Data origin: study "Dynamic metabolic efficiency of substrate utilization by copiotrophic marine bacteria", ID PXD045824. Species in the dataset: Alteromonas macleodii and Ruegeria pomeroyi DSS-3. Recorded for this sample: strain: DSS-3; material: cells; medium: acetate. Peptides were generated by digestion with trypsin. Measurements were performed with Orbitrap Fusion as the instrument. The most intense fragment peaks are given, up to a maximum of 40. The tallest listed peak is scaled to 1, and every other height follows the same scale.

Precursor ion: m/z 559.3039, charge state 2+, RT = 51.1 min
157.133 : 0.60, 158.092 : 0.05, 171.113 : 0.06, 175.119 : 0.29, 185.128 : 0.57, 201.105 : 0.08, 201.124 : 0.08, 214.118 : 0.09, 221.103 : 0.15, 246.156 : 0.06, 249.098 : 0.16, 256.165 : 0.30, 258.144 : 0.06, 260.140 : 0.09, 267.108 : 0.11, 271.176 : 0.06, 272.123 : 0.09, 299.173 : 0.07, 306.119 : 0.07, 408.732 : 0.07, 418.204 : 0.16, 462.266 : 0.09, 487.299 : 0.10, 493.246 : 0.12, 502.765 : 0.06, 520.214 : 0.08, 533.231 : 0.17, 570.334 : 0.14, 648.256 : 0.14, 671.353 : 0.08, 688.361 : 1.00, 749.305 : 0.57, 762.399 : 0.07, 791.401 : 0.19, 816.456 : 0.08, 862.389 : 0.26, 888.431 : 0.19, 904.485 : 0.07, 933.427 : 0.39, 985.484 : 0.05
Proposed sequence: LGMKPESLSR, 0.99
Mods: none | Calculated mass: 1116.5961 Da | Precursor mass error: -2.6 ppm | Explained intensity: 24% | Bond coverage: 6 of 9 | Source protein: Cyclic nucleotide-binding protein (SPOA0323, Q5LKQ8) | Location: 185-194
Assigned peaks:
157.133 : 0.60 (?), 158.092 : 0.05 (y1-NH3+), 171.113 : 0.06 (b2+), 175.119 : 0.29 (y1+), 185.128 : 0.57 (?), 201.105 : 0.08 (?), 201.124 : 0.08 (?), 214.118 : 0.09 (?), 221.103 : 0.15 (?), 246.156 : 0.06 (?), 249.098 : 0.16 (?), 256.165 : 0.30 (?), 258.144 : 0.06 (?), 260.140 : 0.09 (?), 267.108 : 0.11 (?), 271.176 : 0.06 (?), 272.123 : 0.09 (?), 299.173 : 0.07 (?), 306.119 : 0.07 (?), 408.732 : 0.07 (y7++), 418.204 : 0.16 (?), 462.266 : 0.09 (y4+), 487.299 : 0.10 (?), 493.246 : 0.12 (?), 502.765 : 0.06 (y9++), 520.214 : 0.08 (?), 533.231 : 0.17 (?), 570.334 : 0.14 (?), 648.256 : 0.14 (?), 671.353 : 0.08 (?), 688.361 : 1.00 (y6+), 749.305 : 0.57 (?), 762.399 : 0.07 (?), 791.401 : 0.19 (?), 816.456 : 0.08 (y7+), 862.389 : 0.26 (?), 888.431 : 0.19 (?), 904.485 : 0.07 (?), 933.427 : 0.39 (?), 985.484 : 0.05 (?)
Likely also present: ALAITDDNER, charge 2, m/z 559.28; its peaks: 185.128 = b2+, 256.165 = b3+, 418.204 = y3+, 533.231 = y4+, 648.256 = y5+, 749.305 = y6+, 862.389 = y7+, 933.427 = y8+